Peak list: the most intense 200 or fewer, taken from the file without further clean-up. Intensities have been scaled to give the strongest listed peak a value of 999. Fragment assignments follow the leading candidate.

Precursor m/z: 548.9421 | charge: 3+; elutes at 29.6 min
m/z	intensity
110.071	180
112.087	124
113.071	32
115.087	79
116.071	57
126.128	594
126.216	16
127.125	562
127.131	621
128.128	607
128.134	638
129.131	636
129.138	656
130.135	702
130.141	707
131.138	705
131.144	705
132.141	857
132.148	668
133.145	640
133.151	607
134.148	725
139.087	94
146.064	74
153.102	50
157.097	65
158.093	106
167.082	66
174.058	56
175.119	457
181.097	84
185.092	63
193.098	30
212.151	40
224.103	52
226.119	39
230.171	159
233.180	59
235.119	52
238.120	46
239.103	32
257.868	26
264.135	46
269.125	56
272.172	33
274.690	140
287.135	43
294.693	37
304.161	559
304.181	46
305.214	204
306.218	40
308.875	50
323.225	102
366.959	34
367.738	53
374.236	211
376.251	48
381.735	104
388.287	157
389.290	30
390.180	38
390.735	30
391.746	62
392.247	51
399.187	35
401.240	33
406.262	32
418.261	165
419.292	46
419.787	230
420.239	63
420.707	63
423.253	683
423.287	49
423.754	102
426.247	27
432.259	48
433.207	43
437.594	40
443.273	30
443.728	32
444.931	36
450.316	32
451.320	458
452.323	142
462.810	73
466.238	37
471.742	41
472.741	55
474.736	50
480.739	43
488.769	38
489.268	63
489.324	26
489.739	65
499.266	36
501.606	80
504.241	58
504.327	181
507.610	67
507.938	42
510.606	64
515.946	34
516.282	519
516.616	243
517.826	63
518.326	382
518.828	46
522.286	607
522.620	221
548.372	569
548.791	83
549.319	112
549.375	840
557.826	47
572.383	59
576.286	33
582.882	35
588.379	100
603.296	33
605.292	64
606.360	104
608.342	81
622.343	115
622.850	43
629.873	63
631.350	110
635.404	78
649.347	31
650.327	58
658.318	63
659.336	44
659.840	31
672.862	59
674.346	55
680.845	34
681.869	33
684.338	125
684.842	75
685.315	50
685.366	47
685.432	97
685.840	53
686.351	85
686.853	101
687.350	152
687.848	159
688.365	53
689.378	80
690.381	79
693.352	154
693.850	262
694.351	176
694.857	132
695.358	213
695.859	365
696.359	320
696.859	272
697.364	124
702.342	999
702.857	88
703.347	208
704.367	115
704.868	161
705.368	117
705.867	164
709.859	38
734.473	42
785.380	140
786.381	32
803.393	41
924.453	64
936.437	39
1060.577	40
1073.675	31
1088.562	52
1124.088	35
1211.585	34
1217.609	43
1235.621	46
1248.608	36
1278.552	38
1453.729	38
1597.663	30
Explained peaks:
ion	m/z
y1 +R	175.119
y2 +E	304.161
y3 +E	433.207
y4 +A	504.241
y5 +T	605.292
y6 +P	702.342
b1 +(+42.01)-M	174.058
b2 +K(+304.21)	606.360
b3++ +R	381.735
y1-NH3	158.093
y2-NH3	287.135
y6-H2O	684.338
y6-NH3	685.315
y7-H3PO4	785.380
b4-H3PO4++	423.253
b7-H3PO4++	557.826
b8-H3PO4++	622.343
a1	146.064
a3	734.473
prec-H3PO4+++	516.282
PTAE internal	399.187
imm(R-NH3)	112.087
whole tag	305.214
tag reporter	126.128
tag reporter	127.125
tag reporter	127.131
tag reporter	128.128
tag reporter	128.134
tag reporter	129.131
tag reporter	129.138
tag reporter	130.135
tag reporter	130.141
tag reporter	131.138
tag reporter	131.144
tag reporter	132.141
tag reporter	132.148
tag reporter	133.145
tag reporter	133.151
tag reporter	134.148
whole tag iso1	306.218
b4-H3PO4++ iso1	423.754
prec-H3PO4+++ iso1	516.616
b8-H3PO4++ iso1	622.850
y6 iso1	703.347
y7-H3PO4 iso1	786.381
Leading candidate: (+42.01)-MK(+304.21)RT(+79.97)PTAEER
Conf.: 0.99
PTMs: acetylation on the N-terminus, a TMTpro tag on K2 and phosphorylation on T4 | Monoisotopic mass: 1643.8027 Da | Precursor mass error: +1.1 ppm | Explained intensity: 55% | Bonds covered: 9 of 9 | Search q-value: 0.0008 | Observed mass: 1643.804 Da | Order taken from the database: none

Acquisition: The sample under study is from Homo sapiens. Digest: trypsin. Which instrument and fragmentation? Orbitrap Exploris 480 and HCD.